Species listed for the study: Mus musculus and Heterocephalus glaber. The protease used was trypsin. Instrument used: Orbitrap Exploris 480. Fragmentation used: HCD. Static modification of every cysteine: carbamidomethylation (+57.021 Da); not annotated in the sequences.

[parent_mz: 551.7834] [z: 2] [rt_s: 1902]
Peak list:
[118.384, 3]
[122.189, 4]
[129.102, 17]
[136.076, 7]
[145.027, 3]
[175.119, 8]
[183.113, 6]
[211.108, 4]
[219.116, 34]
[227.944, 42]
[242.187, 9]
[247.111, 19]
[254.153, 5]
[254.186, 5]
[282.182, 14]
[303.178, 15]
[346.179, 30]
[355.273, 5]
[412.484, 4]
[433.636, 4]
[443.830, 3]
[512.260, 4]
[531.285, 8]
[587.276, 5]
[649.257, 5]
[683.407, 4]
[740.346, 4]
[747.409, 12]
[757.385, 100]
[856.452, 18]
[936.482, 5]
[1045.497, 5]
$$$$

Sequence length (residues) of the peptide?
10 residues.

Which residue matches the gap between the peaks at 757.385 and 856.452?
The distance between the peaks is 99.067, which fits the residue mass of valine (V), 99.068.

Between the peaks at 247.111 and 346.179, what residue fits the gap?
A difference of 99.068 is observed; it matches valine (V), residue mass 99.068.

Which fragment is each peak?
y1 +R 175.12
y3 +GA 303.18
y5 +LD 531.29
y7 +PE 757.39
y8 +V 856.45
b2 +M(ox)V 247.11
b3 +V 346.18
b2-CH4SO 183.11
b3-CH4SO 282.18
a2 219.12

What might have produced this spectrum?
M(ox)VVPELDGAR
Estimated probability: 99%